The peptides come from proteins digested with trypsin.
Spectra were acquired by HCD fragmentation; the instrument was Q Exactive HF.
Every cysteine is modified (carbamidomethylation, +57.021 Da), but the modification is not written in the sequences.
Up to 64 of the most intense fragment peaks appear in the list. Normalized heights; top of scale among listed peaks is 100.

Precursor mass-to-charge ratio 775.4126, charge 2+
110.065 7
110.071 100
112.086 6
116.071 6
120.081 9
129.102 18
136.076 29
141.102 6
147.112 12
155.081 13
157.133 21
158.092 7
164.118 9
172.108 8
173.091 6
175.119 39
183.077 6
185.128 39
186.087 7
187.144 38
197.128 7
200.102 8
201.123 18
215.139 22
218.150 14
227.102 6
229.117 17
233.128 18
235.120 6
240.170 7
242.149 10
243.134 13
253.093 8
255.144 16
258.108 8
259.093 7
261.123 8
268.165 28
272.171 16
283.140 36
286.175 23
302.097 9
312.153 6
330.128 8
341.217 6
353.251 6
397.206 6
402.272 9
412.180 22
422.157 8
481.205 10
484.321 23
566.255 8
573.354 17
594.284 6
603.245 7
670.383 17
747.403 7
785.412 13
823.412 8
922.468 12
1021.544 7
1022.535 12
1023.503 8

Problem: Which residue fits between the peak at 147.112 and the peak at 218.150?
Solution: The spacing of 71.038 matches alanine (A), whose residue mass is 71.037.

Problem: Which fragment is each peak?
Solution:
- y1-H2O, 129.102
- Y immonium, 136.076
- y1, 147.112
- a2, 157.133
- b2, 185.128
- y2-NH3, 201.123
- y2, 218.150
- b3-H2O, 268.165
- b3, 286.175
- internal-EEA, 330.128
- y4, 402.272
- internal-YEE, 422.157
- y7, 823.412

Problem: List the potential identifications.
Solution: IATLEAQYEEALAK (confidence 99%)

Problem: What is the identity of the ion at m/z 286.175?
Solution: m/z 286.175 is b3: the first 3 residues (IAT), charge 1+.